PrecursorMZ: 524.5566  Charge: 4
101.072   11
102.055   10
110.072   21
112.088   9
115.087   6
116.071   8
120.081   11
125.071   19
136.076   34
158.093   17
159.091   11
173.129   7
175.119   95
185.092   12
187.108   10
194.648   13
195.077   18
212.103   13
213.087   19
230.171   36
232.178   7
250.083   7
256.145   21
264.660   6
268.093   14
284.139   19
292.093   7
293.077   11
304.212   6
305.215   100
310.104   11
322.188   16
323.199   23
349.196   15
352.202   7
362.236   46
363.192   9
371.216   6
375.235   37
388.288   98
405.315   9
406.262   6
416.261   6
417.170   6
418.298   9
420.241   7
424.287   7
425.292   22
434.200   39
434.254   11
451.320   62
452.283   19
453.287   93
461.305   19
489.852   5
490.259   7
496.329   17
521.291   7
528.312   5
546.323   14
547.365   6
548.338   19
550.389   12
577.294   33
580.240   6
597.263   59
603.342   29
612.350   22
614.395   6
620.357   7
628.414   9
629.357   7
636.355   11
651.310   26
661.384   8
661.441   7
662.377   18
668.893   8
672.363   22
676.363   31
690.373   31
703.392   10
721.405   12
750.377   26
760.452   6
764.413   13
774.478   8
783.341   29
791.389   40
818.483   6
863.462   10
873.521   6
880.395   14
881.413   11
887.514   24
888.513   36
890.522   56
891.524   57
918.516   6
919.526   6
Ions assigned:
m/z 175.119: y1
m/z 375.235: y3
m/z 490.259: y4
m/z 577.294: y5
m/z 676.363: y6
m/z 791.389: y7
m/z 612.350: y8²⁺
m/z 668.893: y9²⁺
m/z 212.103: b2
m/z 603.342: b11³⁺
m/z 158.093: y1-NH3
m/z 195.077: b2-NH3
m/z 310.104: b3-NH3
m/z 371.216: b4-H2O²⁺
m/z 112.088: Imm-R-NH3
m/z 305.215: intact tag
Top hit: NPDK[TMTpro]LK[TMTpro]DVSDSIR
Estimated probability: 0.99
PTMs: a TMTpro tag on K4 and a TMTpro tag on K6
Chemical formula: C78[13C]14H157N21[15N]4O29
Calculated monoisotopic mass: 2094.1930 Da
Cleavages seen: 10 of 12
Neutral mass: 2094.197 Da
Residues the ladder does not order: N1-P2, D3-K4

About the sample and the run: Species of origin: Arabidopsis thaliana. Conditions of this sample: material: seedlings; medium: MS solid medium. Peptides were generated by digestion with trypsin. How were the spectra acquired? On Q Exactive HF, using HCD.